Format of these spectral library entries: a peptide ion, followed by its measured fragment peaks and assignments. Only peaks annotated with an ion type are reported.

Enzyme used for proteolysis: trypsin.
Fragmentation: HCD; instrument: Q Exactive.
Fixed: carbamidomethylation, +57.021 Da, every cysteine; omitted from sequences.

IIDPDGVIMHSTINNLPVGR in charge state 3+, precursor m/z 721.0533
175.12 : 19 y1
185.09 : 7 internal DP-CO
185.16 : 12 internal VI-CO
197.13 : 13 internal PV
199.18 : 100 a2
200.14 : 12 internal IN-CO
201.12 : 10 internal ID-CO
213.09 : 8 internal DP
213.16 : 8 internal VI
227.18 : 35 b2
228.13 : 7 internal IN
229.12 : 7 internal ID
232.14 : 7 y2
342.20 : 22 b3
369.18 : 11 internal PDGV
428.26 : 45 y4
482.26 : 7 internal PDGVI
726.40 : 13 y13(2+)
769.44 : 15 y7
804.44 : 26 y15(2+)
861.95 : 13 y16(2+)
882.52 : 6 y8
901.47 : 8 y17-H2O(2+)
901.97 : 11 y17-NH3(2+)
910.48 : 95 y17(2+)
958.98 : 7 y18-H2O(2+)
959.48 : 11 y18-NH3(2+)
967.99 : 62 y18(2+)
983.57 : 10 y9
1024.54 : 11 y19(2+)
1070.60 : 26 y10
1207.66 : 25 y11
1338.70 : 18 y12
1451.78 : 10 y13
Confidence: 99%

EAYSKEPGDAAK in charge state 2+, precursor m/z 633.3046
102.06 : 3 a1
129.10 : 39 y1-H2O
130.09 : 14 y1-NH3
136.08 : 42 Imm-Y
147.11 : 30 y1
155.08 : 3 internal PG
173.09 : 15 a2
183.08 : 8 b2-H2O
198.12 : 3 internal SK-H2O
200.14 : 4 y2-H2O
201.09 : 26 b2
216.13 : 14 internal SK
218.15 : 17 y2
223.11 : 3 internal YS-CO
251.10 : 4 internal YS
289.19 : 23 y3
346.14 : 5 b3-H2O
364.15 : 8 b3
379.20 : 3 internal YSK
408.22 : 6 y8(2+)
412.18 : 4 internal PGDAA
433.17 : 6 b4-H2O
451.18 : 4 b4
451.73 : 13 y9(2+)
508.24 : 4 internal YSKE
524.26 : 3 y10-H2O(2+)
533.26 : 42 y10(2+)
540.28 : 4 y6-H2O
558.29 : 58 y6
561.27 : 3 b5-H2O
568.78 : 18 y11(2+)
579.28 : 6 b5
624.30 : 100 precursor-H2O(2+)
669.32 : 14 y7-H2O
687.33 : 26 y7
690.31 : 14 b6-H2O
708.32 : 14 b6
815.43 : 18 y8
902.46 : 35 y9
959.41 : 5 b9-H2O
977.42 : 6 b9
1030.45 : 3 b10-H2O
1048.46 : 4 b10
1065.52 : 11 y10
1101.48 : 2 b11-H2O
1119.49 : 6 b11
Confidence: 99%

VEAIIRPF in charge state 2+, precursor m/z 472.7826
70.07 : 3 Imm-P
72.08 : 67 Imm-V
84.05 : 3 Imm-E-H2O
86.10 : 38 Imm-L/I
102.06 : 7 Imm-E
157.13 : 5 internal AI-CO
185.13 : 2 internal AI
201.12 : 100 a2
229.12 : 41 b2
263.14 : 5 y2
300.15 : 17 b3
323.21 : 3 y5(2+)
419.24 : 8 y3
454.32 : 4 internal AIIR
532.32 : 23 y4
645.41 : 15 y5
716.45 : 63 y6
845.49 : 13 y7
Confidence: 99%